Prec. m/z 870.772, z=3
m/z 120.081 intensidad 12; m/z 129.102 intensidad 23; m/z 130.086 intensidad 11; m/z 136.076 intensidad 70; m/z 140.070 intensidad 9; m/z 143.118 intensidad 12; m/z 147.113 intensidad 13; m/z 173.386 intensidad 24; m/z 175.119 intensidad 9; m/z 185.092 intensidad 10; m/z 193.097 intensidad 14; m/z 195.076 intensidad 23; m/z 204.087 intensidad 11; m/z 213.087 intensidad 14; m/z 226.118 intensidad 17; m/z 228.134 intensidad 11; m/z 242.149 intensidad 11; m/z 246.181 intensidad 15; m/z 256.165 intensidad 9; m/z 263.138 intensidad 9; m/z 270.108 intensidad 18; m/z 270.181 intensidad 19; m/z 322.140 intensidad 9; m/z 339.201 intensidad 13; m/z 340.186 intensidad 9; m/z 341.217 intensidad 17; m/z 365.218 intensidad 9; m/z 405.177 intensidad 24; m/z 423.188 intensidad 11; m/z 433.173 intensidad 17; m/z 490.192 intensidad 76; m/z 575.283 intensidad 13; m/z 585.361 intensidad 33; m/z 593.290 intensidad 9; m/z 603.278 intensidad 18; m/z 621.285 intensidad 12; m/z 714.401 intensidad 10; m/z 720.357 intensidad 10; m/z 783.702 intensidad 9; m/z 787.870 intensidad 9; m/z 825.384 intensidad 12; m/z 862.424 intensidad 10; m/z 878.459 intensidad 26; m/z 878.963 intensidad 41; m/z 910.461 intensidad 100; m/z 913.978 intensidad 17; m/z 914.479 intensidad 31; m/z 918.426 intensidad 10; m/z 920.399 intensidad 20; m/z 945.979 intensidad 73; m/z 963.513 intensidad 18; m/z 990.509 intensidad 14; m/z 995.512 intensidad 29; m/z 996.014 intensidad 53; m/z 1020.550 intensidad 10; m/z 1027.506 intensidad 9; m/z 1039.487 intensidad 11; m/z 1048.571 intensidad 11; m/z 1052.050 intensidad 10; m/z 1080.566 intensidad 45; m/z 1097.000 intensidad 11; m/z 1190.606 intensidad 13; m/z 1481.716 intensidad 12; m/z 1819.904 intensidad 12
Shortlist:
#1 E[Methyl]SGYGLVAPQLSEM[Oxidation]KFEEPEIVK | fairly high, 85%
#2 anything else | very low, 15%
Modified residues: methylation on E1 and oxidation on M14; Bond coverage: 12 of 22; Precursor neutral mass: 2609.294 Da; Residues the ladder does not order: E1-S2, G3-Y4, P9-L11, S12-K15, F16-E17, P19-I21
Assigned peaks: 147.113 = y1; 246.181 = y2; 585.361 = y5; 714.401 = y6; 990.509 = y8; 1481.716 = y12; 1819.904 = y15; 910.461 = y15^2; 945.979 = y16^2; 995.512 = y17^2; 1052.050 = y18^2; 1080.566 = y19^2; 1190.606 = y21^2; 621.285 = b6; 720.357 = b7; 129.102 = y1-18; 130.086 = y1-17; 878.459 = y15-64^2; 913.978 = y16-64^2; 963.513 = y17-64^2; 1048.571 = y19-64^2; 213.087 = b2-18; 270.108 = b3-18; 433.173 = b4-18; 490.192 = b5-18; 603.278 = b6-18; 593.290 = a6; 226.118 = PQ internal; 242.149 = QL internal; 270.181 = GLV internal; 339.201 = PQL internal; 340.186 = PEI internal; 341.217 = GLVA internal; 405.177 = EM[Oxidation]K internal; 120.081 = imm F; 136.076 = imm Y; 878.963 = y15-64^2 isotope; 914.479 = y16-64^2 isotope; 996.014 = y17^2 isotope

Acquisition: The peptides result from digestion with trypsin. Acquisition details: instrument Orbitrap Fusion, fragmentation HCD.